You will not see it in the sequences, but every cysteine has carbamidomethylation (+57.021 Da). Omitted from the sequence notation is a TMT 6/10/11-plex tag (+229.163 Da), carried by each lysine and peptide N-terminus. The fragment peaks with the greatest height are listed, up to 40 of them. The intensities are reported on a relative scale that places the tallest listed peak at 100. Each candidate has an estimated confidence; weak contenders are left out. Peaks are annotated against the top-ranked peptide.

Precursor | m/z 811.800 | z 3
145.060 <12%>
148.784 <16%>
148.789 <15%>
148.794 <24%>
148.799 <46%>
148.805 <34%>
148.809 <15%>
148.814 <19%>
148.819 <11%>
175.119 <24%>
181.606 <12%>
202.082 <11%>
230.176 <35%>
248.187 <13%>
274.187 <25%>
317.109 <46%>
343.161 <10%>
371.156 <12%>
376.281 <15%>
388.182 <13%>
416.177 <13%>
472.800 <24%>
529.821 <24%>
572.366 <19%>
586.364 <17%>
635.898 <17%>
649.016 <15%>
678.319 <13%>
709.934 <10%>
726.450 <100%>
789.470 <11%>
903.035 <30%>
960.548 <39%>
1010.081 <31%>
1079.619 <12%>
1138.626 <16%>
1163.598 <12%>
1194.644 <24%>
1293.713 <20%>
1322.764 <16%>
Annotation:
175.119  y(1)+
1163.598  y(9)+
472.800  b(4)++
529.821  b(5)++
586.364  b(6)++
635.898  b(7)++
Rank 1: EKLDNLVFVINCNLQR
Conf.: 0.90
PTMs: only the fixed ones; Chemical formula: C102[13C]8H183N27[15N]2O30S; Intensity explained: 13%; Backbone bonds with an ion: 5 of 15; Protein match: Pyruvate dehydrogenase E1 component (aceE, P0AFG9); Order not fixed by the main ion series: E1-D4, F8-Q15

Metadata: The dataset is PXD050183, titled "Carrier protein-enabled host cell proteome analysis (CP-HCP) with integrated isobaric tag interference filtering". The origin of the sample is Escherichia coli. Sample conditions: strain: DH5-alpha; material: cell lysate digest; medium: LB broth. Proteins were subjected to digestion with trypsin. Acquisition: HCD on Orbitrap Fusion.